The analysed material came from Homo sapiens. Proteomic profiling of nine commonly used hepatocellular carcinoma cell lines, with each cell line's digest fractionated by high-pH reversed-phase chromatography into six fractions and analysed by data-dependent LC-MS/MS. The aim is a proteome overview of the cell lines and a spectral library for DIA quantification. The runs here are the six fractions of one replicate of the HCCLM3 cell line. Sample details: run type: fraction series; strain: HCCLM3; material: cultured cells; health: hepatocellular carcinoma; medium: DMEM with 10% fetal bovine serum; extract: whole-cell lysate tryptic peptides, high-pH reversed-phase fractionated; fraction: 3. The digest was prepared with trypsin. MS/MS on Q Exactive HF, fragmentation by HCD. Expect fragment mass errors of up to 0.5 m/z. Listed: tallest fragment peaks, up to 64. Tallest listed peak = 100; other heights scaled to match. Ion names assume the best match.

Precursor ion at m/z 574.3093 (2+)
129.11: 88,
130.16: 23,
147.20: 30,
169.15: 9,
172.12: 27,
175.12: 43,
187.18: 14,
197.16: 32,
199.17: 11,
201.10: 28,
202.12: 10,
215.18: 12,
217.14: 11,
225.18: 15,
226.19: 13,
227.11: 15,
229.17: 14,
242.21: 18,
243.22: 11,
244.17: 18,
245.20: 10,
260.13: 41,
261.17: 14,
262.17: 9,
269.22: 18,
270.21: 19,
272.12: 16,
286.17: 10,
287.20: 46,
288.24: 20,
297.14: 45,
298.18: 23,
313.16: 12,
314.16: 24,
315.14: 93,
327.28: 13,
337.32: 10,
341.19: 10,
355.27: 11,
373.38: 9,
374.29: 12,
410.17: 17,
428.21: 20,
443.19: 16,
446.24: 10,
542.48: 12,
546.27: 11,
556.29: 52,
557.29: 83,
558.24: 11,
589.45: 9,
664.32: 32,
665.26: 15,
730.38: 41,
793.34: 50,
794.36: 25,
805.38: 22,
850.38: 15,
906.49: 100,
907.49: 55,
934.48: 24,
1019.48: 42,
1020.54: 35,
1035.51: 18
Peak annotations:
y1 +R 175.12
y5 664.32
y6 +E 793.34
y7 +I 906.49
y8 +L 1019.48
b2 +KL 242.21
b3 +I 355.27
y2-H2O 286.17
y4-NH3 546.27
b2-NH3 225.18
b3-H2O 337.32
a3 327.28
y5 isotope 665.26
y6 isotope 794.36
y7 isotope 907.49
y8 isotope 1020.54
Potential peptides:
1. KLIETQMER	very likely, 90%
Modifications: none
Elemental formula: C48H86N14O16S
Calculated mass: 1146.6067 Da
Share of listed intensity explained: 30%
Backbone bonds with an ion: 5 of 8
Measured neutral mass: 1146.604 Da
Stretches of unproven order: T5-E8